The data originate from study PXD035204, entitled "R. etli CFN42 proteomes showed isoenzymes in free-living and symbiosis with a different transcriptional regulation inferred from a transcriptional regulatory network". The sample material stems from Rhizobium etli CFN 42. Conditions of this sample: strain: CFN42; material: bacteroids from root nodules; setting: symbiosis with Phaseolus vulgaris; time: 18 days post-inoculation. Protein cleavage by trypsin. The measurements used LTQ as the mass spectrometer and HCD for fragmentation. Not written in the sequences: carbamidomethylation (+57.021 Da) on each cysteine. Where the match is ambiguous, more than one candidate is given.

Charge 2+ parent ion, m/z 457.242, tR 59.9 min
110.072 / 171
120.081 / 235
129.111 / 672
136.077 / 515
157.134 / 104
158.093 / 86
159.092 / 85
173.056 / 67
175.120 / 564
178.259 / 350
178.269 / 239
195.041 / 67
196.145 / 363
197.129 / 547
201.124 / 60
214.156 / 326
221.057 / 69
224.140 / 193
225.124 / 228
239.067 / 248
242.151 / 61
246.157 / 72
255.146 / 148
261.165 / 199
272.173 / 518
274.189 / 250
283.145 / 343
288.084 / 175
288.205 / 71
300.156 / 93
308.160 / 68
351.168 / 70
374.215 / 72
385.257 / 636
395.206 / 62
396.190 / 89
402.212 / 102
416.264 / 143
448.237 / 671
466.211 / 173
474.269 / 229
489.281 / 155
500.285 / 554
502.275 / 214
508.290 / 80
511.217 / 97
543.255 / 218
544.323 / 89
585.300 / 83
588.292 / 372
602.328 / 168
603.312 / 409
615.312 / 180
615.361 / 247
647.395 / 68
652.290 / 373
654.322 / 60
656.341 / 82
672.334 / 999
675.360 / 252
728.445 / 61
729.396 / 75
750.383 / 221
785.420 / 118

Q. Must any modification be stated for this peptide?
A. Yes. Modification entry: deamidation on N4.

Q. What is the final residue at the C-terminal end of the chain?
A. The residue is arginine (R).

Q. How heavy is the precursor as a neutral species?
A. 912.469 Da. Working: subtract the proton mass 1.00728 from the m/z, then multiply by 2.

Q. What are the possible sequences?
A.
1. QLGN(deam)DLPR | 0.99

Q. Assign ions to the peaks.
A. 672.334 = y6, 448.237 = p-H2O^2, 385.257 = y3, 175.120 = y1, 500.285 = y4, 272.173 = y2, 214.156 = a2, 225.124 = b2-NH3, 224.140 = b2-H2O, 615.312 = y5, 288.084 = internal GN(deam)D, 255.146 = y2-NH3, 785.420 = y7, 511.217 = b5-H2O, 396.190 = b4-H2O, 158.093 = y1-NH3, 308.160 = y5^2, 242.151 = b2, 654.322 = y6-H2O